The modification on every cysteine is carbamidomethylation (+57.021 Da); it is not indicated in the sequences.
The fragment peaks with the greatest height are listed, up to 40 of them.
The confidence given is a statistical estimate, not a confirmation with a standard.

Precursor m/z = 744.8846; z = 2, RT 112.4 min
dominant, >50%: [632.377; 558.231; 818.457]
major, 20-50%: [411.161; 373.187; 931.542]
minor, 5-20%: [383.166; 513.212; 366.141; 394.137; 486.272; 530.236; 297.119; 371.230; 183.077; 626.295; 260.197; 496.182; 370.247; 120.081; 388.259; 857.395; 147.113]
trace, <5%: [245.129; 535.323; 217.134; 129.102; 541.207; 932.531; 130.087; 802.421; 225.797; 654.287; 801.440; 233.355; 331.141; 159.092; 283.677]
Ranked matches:
#1 [Gln->pyro-Glu]-QANNFLWPFQLK, probability 99%
Theoretical neutral mass: 1487.7561 Da; Precursor mass error: -1.0 ppm; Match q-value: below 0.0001; Residues whose order the peaks leave open: Q1-A2
Interpreted peaks: 120.081 [imm(F)]; 129.102 [y1-H2O]; 130.087 [y1-NH3]; 147.113 [y1]; 159.092 [imm(W)]; 183.077 [b2]; 217.134 [internal PF-CO]; 245.129 [internal PF]; 260.197 [y2]; 297.119 [b3]; 370.247 [y3-H2O]; 371.230 [y3-NH3]; 373.187 [internal PFQ]; 383.166 [a4]; 388.259 [y3]; 394.137 [b4-NH3]; 411.161 [b4]; 486.272 [internal PFQL]; 530.236 [a5]; 535.323 [y4]; 541.207 [b5-NH3]; 558.231 [b5]; 632.377 [y5]; 654.287 [b6-NH3]; 818.457 [y6]; 857.395 [b7]; 931.542 [y7]

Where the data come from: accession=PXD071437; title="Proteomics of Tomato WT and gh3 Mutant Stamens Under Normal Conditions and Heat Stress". Source organism: Solanum lycopersicum. Recorded for this sample: strain: Micro-Tom; material: stamens from 10 mm floral buds. Digest: trypsin. Data were collected on Q Exactive.